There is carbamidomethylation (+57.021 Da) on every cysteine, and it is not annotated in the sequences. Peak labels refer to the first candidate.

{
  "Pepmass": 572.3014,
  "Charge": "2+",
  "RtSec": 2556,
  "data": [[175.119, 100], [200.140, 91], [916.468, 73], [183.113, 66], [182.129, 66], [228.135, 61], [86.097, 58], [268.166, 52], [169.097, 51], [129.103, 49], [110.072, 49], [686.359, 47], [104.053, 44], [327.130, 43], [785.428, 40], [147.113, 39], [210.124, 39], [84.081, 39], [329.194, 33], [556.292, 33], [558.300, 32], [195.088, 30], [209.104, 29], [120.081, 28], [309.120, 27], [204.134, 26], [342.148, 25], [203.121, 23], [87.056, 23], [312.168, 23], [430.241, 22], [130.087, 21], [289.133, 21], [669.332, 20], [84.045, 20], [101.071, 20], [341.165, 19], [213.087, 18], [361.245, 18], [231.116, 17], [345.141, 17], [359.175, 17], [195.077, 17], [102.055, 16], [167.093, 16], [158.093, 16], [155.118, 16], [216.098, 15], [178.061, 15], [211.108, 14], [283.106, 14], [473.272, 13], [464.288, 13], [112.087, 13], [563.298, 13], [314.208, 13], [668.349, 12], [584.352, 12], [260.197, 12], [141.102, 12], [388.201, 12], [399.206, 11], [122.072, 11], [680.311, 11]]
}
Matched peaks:
- 175.119: y1 +R
- 329.194: y3 +PG
- 430.241: y4 +T
- 558.300: y5 +Q
- 686.359: y6 +Q
- 785.428: y7 +V
- 916.468: y8 +M
- 228.135: b2 +QV
- 359.175: b3 +M
- 158.093: y1-NH3
- 312.168: y3-NH3
- 668.349: y6-H2O
- 669.332: y6-NH3
- 210.124: b2-H2O
- 211.108: b2-NH3
- 341.165: b3-H2O
- 342.148: b3-NH3
- 101.071: a1
- 200.140: a2
- 563.298: parent-H2O^2
- 203.121: internal-VM-CO
- 231.116: internal-VM
- 84.045: imm. Q-NH3
- 104.053: imm. M
- 112.087: imm. R-NH3
Proposed peptide: QVMVQQTPGR
Match confidence: almost certain, 99%
Calculated mass: 1142.5866 Da
Mass error: +1.4 ppm
Share of listed intensity explained: 45%
Stretches of unproven order: Q1-V2, P8-G9

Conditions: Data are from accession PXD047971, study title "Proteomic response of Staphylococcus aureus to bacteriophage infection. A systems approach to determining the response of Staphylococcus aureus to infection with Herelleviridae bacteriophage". Source species: Staphylococcus aureus. The sample: strain: SA191REV (sequence type 239); material: cells; medium: LB. Proteolytic enzyme: trypsin. The mass spectrometer was Q Exactive HF.